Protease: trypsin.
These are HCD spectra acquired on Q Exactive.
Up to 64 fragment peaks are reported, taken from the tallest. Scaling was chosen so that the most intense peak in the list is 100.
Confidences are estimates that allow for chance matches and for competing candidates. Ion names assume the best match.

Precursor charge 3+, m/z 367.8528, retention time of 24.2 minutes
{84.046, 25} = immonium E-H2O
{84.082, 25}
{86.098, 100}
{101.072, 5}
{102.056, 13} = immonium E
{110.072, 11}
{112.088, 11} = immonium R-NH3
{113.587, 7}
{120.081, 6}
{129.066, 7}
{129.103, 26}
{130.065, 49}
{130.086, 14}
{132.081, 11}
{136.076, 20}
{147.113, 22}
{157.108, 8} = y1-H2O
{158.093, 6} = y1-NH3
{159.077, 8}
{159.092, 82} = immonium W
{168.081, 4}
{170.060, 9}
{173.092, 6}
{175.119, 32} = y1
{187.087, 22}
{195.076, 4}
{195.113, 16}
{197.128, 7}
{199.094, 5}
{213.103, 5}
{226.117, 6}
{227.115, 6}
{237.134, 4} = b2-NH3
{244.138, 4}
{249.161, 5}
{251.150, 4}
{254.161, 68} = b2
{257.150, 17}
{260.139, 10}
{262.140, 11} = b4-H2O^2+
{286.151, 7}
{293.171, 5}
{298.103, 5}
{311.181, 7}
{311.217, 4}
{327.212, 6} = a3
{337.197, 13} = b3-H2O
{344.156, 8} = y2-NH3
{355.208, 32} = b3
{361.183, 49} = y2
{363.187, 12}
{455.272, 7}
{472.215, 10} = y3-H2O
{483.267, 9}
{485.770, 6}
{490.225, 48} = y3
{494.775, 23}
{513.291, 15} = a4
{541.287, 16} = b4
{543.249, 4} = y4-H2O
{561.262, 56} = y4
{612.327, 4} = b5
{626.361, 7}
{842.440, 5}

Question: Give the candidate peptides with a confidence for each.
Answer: RPTWAEE(cam)R
ID confidence: high

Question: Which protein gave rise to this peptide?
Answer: Protein LSM14 homolog A (LSM14A, Q8ND56), residues 382 to 389.

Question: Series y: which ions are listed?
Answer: y1, y2, y3 and y4.

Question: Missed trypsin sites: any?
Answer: None were missed.